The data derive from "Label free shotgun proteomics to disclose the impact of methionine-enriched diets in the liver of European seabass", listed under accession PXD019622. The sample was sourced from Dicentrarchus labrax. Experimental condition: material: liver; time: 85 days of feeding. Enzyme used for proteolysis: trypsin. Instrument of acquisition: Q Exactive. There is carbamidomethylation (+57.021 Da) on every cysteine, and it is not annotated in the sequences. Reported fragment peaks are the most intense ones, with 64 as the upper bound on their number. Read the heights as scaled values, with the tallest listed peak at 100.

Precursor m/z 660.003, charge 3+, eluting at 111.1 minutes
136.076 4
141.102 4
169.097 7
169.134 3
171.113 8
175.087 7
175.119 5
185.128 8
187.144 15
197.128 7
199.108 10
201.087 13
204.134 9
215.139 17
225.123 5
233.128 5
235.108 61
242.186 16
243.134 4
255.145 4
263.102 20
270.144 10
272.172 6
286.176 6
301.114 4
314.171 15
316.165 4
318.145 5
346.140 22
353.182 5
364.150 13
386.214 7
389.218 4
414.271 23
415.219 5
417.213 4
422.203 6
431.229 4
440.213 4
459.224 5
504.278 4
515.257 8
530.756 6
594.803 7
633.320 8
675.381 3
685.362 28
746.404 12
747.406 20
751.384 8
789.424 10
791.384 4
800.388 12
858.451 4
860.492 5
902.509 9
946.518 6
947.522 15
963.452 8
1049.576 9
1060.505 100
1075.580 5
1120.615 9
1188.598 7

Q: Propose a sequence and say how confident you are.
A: DFTLAELKPYDGLENPR [99%]

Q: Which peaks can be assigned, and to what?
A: 136.076 imm. Y | 171.113 internal-GL | 175.119 y1 | 185.128 internal-LA | 187.144 internal-TL-CO | 197.128 internal-TL-H2O | 201.087 internal-AE | 215.139 internal-TL | 225.123 internal-EL-H2O | 235.108 a2 | 242.186 internal-LK | 243.134 internal-EL | 255.145 y2-NH3 | 263.102 b2 | 272.172 y2 | 286.176 internal-TLA | 314.171 internal-LAE | 346.140 b3-H2O | 364.150 b3 | 386.214 y3 | 389.218 internal-KPY | 415.219 internal-TLAE | 459.224 b4-H2O | 515.257 y4 | 530.756 y9²⁺ | 594.803 y10²⁺ | 685.362 y6 | 751.384 y13²⁺ | 800.388 y7 | 858.451 y15²⁺ | 963.452 y8 | 1060.505 y9 | 1188.598 y10

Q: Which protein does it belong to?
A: Membrane-associated progesterone receptor component 1 (pgrmc1, A0A8P4KEQ8), residues 61 to 77.